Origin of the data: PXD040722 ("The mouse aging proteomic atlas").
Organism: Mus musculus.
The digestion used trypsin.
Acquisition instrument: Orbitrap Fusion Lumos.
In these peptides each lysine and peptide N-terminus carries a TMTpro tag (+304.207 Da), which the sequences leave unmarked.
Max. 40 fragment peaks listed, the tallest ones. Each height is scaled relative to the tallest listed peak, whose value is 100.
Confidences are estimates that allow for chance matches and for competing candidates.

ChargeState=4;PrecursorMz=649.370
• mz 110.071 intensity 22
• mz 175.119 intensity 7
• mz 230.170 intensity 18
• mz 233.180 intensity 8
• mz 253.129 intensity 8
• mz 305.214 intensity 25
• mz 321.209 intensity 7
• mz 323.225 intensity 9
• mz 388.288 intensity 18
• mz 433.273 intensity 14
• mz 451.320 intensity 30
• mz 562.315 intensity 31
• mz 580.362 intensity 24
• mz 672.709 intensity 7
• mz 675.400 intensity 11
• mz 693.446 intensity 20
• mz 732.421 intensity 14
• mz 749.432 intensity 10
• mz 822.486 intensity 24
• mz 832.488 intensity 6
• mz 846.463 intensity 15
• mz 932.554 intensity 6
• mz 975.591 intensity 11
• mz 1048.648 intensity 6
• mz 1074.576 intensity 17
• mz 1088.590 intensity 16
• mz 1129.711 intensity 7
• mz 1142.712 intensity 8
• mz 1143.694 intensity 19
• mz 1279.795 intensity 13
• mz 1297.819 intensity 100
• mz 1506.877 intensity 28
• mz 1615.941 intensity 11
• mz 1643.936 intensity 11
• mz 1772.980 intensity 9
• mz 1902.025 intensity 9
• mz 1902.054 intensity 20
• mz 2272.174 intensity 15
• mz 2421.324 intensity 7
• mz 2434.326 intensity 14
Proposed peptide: QEIGNLDKHEELEK, 0.99
Formula: C95[13C]21H191N23[15N]6O36 | Matched intensity: 54% | Source protein: Serine palmitoyltransferase 2 (Sptlc2, P97363) | Species: Mus musculus | Precursor neutral mass: 2593.451 Da | Stretches of unproven order: L6-D7
Peak labels: 110.071 Imm-H, 305.214 intact tag, 433.273 b(1), 451.320 y(1), 562.315 b(2), 580.362 y(2), 675.400 b(3), 693.446 y(3), 732.421 b(4), 822.486 y(4), 846.463 b(5), 1074.576 b(7), 1088.590 y(6), 1506.877 b(8), 1615.941 a(9), 1643.936 b(9), 1772.980 b(10), 1902.025 b(11), 1902.054 y(11)-H2O